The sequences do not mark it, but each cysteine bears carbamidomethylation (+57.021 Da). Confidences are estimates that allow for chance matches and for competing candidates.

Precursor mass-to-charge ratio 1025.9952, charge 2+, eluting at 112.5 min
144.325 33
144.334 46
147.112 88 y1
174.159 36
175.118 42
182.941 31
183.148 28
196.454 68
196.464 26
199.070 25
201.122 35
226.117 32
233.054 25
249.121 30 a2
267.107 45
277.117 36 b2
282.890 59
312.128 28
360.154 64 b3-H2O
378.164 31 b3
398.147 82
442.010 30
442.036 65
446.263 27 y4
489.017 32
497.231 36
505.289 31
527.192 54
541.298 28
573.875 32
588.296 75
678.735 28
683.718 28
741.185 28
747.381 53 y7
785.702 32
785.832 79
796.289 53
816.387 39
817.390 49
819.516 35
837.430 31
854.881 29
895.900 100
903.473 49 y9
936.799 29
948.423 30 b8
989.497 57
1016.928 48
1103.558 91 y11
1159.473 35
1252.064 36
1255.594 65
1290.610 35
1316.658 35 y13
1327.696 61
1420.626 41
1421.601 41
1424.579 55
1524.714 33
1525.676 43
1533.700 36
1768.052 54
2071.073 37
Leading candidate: EFTLDENVAEGVTAEEAVK
Confidence in the match: 0.90
Modifications: none
Elemental formula: C88H139N21O35
Calculated mass: 2049.9742 Da
Share of listed intensity explained: 19%
Backbone bonds with an ion: 8 of 18
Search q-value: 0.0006
Protein match: SAM and SH3 domain containing 3 (SASH3, A0A671W359)
Protein positions: 45-63
Neutral mass: 2049.976 Da

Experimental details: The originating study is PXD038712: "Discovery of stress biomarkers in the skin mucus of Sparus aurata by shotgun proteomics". The material is from Sparus aurata. Sample details: material: skin mucus; treatment: hypoxia. The protein sample was treated with trypsin for digestion. The peptides were measured on Q Exactive.